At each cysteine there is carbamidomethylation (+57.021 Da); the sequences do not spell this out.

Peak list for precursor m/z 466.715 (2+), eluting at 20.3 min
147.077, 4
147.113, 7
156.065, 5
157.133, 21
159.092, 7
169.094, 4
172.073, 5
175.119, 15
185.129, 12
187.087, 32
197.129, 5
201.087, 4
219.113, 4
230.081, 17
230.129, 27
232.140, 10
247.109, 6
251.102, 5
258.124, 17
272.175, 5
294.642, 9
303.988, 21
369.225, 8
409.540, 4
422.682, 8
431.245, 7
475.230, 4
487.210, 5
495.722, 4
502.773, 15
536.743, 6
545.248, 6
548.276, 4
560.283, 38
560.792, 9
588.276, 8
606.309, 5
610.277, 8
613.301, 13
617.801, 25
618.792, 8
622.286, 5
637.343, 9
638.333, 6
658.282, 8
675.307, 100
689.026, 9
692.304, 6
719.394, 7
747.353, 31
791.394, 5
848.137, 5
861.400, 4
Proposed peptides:
1) AWDEQQR: near certain
Monoisotopic mass: 931.4148 Da | Source protein: Pyridine nucleotide-disulfide oxidoreductase domain-containing protein 2 (PYROXD2, Q3MHH6) | Location: 470-476 | Species: Bos taurus | Order not fixed by the main ion series: none
Fragment matches: 159.092 is immonium W, 175.119 is y_1, 230.129 is a_2, 258.124 is b_2, 422.682 is y_6-NH3++, 431.245 is y_3, 560.283 is y_4, 658.282 is y_5-NH3, 675.307 is y_5, 861.400 is y_6

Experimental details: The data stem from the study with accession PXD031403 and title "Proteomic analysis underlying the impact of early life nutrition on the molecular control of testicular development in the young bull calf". In terms of species, the sample is from Bos taurus. Sample details: material: testes parenchyma. Peptides were produced with trypsin as the protease. The mass spectrometer used was Q Exactive, with HCD as the fragmentation method.